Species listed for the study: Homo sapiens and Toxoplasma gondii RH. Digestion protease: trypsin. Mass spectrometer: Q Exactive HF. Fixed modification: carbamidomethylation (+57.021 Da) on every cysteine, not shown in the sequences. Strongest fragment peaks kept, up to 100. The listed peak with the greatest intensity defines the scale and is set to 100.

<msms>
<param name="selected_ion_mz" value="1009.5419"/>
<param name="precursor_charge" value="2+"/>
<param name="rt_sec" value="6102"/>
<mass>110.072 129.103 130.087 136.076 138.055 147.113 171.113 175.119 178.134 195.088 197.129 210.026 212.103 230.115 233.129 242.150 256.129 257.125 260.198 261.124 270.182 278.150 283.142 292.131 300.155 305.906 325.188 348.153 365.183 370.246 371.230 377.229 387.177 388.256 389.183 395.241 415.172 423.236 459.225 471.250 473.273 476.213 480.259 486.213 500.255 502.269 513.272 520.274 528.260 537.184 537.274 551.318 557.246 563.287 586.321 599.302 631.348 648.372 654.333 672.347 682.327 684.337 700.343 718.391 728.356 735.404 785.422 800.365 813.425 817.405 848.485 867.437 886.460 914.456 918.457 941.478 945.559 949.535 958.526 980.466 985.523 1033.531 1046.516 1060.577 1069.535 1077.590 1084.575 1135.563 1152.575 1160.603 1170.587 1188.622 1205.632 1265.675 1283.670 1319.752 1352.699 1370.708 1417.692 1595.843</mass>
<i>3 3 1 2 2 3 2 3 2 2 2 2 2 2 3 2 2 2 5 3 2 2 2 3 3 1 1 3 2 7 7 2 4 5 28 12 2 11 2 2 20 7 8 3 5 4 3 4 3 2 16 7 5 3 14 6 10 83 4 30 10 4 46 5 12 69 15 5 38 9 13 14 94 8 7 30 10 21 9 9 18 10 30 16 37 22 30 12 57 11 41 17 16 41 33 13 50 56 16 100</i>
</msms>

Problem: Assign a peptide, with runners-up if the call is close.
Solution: LTAHGGYIQQTISPYQLK
Confidence: 99%
Next best: none found

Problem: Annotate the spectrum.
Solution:
1595.843 → y14
648.372 → y5
735.404 → y6
1152.575 → b11-H2O
1370.708 → b13
1352.699 → b13-H2O
700.343 → b7
1170.587 → b11
1265.675 → b12-H2O
813.425 → b8
1069.535 → b10
1283.670 → b12
941.478 → b9
672.347 → a7
389.183 → internal PYQ
1077.590 → y9
949.535 → y8
1188.622 → y10-NH3
1060.577 → y9-NH3
1205.632 → y10
537.274 → b6
848.485 → y7
395.241 → a4
423.236 → b4
682.327 → b7-H2O
631.348 → y5-NH3
480.259 → b5
371.230 → y3-NH3
551.318 → y4
476.213 → internal SPYQ
370.246 → y3-H2O
260.198 → y2
388.256 → y3
502.269 → internal PYQL
110.072 → imm H
261.124 → internal PY
129.103 → y1-H2O
147.113 → y1
292.131 → internal YQ
348.153 → internal SPY
233.129 → internal PY-CO
471.250 → b9++
242.150 → internal IQ
415.172 → internal HGGY
197.129 → b2-H2O
212.103 → internal QT-H2O
230.115 → internal QT
195.088 → internal HG
257.125 → internal QQ
136.076 → imm Y
130.087 → y1-NH3

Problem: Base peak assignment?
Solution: The ion observed at m/z 1595.843 is y14. It represents the last 14 residues (GGYIQQTISPYQLK), charge 1+.

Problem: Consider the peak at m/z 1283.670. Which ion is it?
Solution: m/z 1283.670, ion b12, the first 12 residues (LTAHGGYIQQTI), charge 1+.

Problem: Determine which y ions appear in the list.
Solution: y1, y2, y3, y4, y5, y6, y7, y8, y9, y10 and y14.